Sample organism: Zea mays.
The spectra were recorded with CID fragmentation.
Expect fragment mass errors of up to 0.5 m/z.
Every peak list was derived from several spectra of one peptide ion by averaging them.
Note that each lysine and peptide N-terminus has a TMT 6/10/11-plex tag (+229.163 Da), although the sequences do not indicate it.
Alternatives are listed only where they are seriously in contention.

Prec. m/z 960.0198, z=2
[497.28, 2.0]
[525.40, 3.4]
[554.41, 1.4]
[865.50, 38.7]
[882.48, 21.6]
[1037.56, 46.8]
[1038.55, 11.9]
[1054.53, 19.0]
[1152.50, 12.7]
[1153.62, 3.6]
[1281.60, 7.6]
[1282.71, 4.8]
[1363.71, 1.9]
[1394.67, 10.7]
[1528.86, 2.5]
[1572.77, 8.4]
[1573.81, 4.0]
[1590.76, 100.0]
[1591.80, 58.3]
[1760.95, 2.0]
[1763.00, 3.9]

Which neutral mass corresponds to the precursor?
1918.025 Da, which is the difference m/z − 1.00728 multiplied by 2.

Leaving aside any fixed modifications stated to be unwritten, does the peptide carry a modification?
No reportable modification.

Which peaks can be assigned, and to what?
y(7) = 865.50; y(9) = 1037.56; y(10) = 1152.50; y(11) = 1281.60; y(12) = 1394.67; y(14) = 1590.76; b(3) = 525.40; b(6) = 882.48; b(8) = 1054.53; b(12) = 1528.86; y(14)-H2O = 1572.77; b(11)-H2O = 1363.71; a(3) = 497.28; y(9) iso1 = 1038.55; y(10) iso1 = 1153.62; y(11) iso1 = 1282.71; y(14) iso1 = 1591.80

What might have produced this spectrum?
VPVLEDGDLTLFESR [high]